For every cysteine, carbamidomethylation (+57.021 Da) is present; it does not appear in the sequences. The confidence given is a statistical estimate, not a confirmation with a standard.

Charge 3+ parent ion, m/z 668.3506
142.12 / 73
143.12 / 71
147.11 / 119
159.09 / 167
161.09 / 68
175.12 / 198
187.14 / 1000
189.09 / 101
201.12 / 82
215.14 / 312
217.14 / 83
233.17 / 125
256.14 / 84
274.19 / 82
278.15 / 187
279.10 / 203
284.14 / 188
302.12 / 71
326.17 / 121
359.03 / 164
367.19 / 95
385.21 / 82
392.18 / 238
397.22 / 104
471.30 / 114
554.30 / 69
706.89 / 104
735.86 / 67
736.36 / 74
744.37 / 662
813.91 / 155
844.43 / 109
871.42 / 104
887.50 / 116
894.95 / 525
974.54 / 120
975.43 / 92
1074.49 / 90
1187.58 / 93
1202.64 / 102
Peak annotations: 147.11 [y1+], 471.30 [y4+], 887.50 [y8+], 974.54 [y9+], 1202.64 [y11+], 706.89 [y13++], 189.09 [b2+], 302.12 [b3-H2O+], 161.09 [a2+]
Proposed sequence: TSMLASPLDLSSLTDARPK (strong)
PTMs: none | Elemental formula: C85H147N23O30S | Precursor mass error: -5.2 ppm | Intensity explained: 14% | Backbone bonds with an ion: 7 of 18 | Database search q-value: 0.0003 | Protein match: CUE domain-containing protein (DPMN_015274, A0A9D4N8V1) | Position in protein: 256-274 | Observed mass: 2002.030 Da | Order not fixed by the main ion series: T1-S2, M3-S6, P7-L8, D9-L10, S12-D15, A16-P18

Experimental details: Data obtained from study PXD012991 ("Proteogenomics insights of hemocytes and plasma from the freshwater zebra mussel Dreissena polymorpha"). The sample is from Dreissena polymorpha. Proteolysis: trypsin. Data acquired on Q Exactive.